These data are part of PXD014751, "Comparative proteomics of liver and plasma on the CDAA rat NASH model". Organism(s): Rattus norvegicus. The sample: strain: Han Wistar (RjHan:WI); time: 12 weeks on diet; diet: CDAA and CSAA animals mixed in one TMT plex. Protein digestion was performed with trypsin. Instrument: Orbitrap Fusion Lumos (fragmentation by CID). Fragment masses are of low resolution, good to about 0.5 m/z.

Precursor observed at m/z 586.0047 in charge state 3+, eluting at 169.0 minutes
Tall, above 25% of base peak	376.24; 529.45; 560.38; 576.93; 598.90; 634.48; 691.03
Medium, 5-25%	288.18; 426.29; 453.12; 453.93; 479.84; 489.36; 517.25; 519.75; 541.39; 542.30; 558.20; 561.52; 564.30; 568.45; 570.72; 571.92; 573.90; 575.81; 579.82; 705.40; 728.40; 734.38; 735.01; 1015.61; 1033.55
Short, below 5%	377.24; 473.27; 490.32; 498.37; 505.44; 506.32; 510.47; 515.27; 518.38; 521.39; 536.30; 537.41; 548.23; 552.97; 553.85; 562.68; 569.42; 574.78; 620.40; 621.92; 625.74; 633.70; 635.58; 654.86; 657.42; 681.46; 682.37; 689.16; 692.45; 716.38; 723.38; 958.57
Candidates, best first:
* (tmt)-LYNLGDQYALK(tmt), near certain
Chemical formula: C76[13C]8H132N16[15N]2O22; Error: -2.8 ppm; Bond coverage: 7 of 10; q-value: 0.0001; Organism: Rattus norvegicus; Observed mass: 1754.992 Da
Marked peaks:
mz,ion
634.48,b9 2+
598.90,b8 2+
691.03,b10 2+
376.24,y1
560.38,y3
489.36,y2
1015.61,b7-H2O
561.52,y3 isotope
1033.55,b7
426.29,y5 2+
490.32,y2 isotope
723.38,y4
377.24,y1 isotope
506.32,b2
620.40,b3